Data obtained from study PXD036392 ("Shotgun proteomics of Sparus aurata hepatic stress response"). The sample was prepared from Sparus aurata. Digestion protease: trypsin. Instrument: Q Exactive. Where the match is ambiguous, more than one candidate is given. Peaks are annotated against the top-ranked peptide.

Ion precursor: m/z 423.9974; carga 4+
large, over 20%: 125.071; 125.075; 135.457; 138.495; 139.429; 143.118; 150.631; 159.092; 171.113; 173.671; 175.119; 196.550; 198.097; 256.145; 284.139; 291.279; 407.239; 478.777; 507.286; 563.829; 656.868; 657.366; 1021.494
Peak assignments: 143.118 [a2+] | 159.092 [imm W] | 171.113 [b2+] | 175.119 [y1+] | 256.145 [int(PW-CO)] | 284.139 [int(PW)] | 407.239 [int(LGHV)] | 478.777 [y7++] | 507.286 [y8++] | 563.829 [y9++] | 656.868 [y10++] | 657.366 [y10++ isotope]
Peptide: GLIPWLGHVLEFRR
ID confidence: 0.90
Bond coverage: 6 of 13
Organism: Sparus aurata
Neutral mass: 1691.960 Da